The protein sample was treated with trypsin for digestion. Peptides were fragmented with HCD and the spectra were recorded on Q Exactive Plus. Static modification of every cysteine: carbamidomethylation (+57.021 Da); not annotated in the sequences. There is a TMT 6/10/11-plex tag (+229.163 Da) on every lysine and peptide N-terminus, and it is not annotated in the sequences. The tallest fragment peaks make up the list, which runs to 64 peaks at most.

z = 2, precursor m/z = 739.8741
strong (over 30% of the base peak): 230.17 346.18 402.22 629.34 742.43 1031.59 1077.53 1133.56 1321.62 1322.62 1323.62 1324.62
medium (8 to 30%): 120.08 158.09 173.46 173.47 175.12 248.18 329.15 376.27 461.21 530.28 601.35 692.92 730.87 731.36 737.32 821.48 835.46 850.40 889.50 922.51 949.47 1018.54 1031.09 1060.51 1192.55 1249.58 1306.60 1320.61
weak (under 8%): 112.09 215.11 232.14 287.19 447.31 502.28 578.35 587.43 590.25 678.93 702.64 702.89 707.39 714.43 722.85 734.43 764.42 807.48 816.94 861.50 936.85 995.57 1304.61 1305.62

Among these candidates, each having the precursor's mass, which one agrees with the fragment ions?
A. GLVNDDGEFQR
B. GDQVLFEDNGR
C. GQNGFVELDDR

B = GDQVLFEDNGR. Matches (b and y ions) = 4 for A, 18 for B and 4 for C.

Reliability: near certain
Marked peaks:
112.09,Imm-R-NH3
120.08,Imm-F
158.09,y1-NH3
175.12,y1
215.11,y2-NH3
230.17,whole tag
232.14,y2
287.19,b1
329.15,y3-NH3
346.18,y3
402.22,b2
461.21,y4
502.28,a3
530.28,b3
590.25,y5
601.35,a4
629.34,b4
714.43,a5
730.87,precursor-H2O++
731.36,precursor-NH3++
737.32,y6
742.43,b5
850.40,y7
861.50,a6
889.50,b6
949.47,y8
1018.54,b7
1060.51,y9-NH3
1077.53,y9
1133.56,b8
1192.55,y10